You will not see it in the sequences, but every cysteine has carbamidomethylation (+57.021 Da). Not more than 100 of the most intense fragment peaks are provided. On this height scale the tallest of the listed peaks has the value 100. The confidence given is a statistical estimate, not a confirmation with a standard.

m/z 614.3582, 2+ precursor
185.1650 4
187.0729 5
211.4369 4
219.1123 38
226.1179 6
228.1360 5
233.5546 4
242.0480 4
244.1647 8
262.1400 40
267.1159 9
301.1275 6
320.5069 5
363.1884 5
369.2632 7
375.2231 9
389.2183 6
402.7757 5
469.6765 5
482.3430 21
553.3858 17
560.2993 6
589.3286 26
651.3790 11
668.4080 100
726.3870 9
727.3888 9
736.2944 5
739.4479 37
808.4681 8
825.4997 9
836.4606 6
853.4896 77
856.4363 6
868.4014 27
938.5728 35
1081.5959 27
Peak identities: 262.1400: y2+; 375.2231: y3+; 560.2993: y5+; 369.2632: b3+; 482.3430: b4+; 553.3858: b5+; 668.4080: b6+; 739.4479: b7+; 853.4896: b8+; 1081.5959: b10+; 651.3790: b6-NH3+; 836.4606: b8-NH3+; 187.0729: internal-AD; 228.1360: internal-NL
Top hit: RVILADANLDK
Estimated probability: 99%
Formula: C53H94N16O17
Error: +2.9 ppm
Intensity explained: 61%
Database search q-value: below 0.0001
Precursor neutral mass: 1226.702 Da

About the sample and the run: Proteins were subjected to digestion with trypsin. Which instrument and fragmentation? Q Exactive and HCD.